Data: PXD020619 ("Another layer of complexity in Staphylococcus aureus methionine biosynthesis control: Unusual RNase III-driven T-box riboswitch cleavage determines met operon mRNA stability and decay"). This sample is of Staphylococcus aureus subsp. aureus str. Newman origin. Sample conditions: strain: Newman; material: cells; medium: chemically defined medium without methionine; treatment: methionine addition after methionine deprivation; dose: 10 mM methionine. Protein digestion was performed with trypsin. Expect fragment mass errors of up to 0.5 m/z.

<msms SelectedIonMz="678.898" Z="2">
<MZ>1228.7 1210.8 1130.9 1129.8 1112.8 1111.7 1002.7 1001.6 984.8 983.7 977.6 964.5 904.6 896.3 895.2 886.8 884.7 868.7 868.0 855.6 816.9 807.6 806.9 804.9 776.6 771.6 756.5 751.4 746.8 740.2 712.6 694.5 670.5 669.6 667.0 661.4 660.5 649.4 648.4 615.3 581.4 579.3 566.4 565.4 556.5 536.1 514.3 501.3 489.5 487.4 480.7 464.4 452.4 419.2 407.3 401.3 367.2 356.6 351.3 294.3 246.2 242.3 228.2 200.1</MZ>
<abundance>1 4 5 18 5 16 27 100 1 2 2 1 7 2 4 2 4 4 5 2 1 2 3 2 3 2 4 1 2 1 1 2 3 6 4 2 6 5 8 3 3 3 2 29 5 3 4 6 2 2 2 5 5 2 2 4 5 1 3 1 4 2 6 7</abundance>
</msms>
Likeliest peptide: (cam)-AVKPPIIYGDVK 85% / none of these 15%
Elemental formula: C64H105N15O17 | Intensity explained: 59% | Cleavages seen: 6 of 11 | Protein: 5-methyltetrahydropteroyltriglutamate--homocysteine methyltransferase (metE, A6QE38) | Taxon: Staphylococcus aureus
Peak annotations: 246.2 = y2 | 401.3 = y4-NH3 | 565.4 = y10++ | 581.4 = y5 | 694.5 = y6 | 776.6 = b7 | 904.6 = y8 | 983.7 = y9-H2O | 984.8 = y9-H2O M+1 | 1001.6 = y9 | 1002.7 = y9 M+1 | 1111.7 = b10 | 1112.8 = b10 M+1 | 1129.8 = y10 | 1130.9 = y10 M+1